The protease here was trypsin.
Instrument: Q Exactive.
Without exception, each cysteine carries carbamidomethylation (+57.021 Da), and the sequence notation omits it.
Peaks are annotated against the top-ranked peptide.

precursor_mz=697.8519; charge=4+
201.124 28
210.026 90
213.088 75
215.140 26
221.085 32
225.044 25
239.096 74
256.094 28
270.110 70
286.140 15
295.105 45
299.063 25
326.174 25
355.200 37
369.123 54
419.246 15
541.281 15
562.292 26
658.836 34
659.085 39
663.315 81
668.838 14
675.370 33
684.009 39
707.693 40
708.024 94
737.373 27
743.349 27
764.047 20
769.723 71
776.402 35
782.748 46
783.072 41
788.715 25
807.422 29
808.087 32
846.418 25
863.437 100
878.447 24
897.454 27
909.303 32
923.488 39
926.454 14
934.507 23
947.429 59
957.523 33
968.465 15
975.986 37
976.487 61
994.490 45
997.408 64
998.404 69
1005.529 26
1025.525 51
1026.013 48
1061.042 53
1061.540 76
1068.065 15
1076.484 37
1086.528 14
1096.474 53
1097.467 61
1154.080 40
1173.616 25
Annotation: 658.84 (y24(4+)), 659.09 (y24(4+) isotope), 684.01 (y19(3+)), 707.69 (y20(3+)), 708.02 (y20(3+) isotope), 743.35 (y7), 769.72 (y21(3+)), 807.42 (y22(3+)), 926.45 (y17(2+)), 947.43 (y9), 975.99 (y18(2+)), 976.49 (y18(2+) isotope), 1025.53 (y19(2+)), 1061.04 (y20(2+)), 1061.54 (y20(2+) isotope), 1076.48 (y10), 1154.08 (y21(2+))
Best candidate: VGPDLWAVVNRPIASHEGFSYSGAMK
Reliability: fairly high
Lower-ranked matches: none
Molecular formula: C126H190N34O36S; Intensity explained: 31%; Cleavages seen: 10 of 25; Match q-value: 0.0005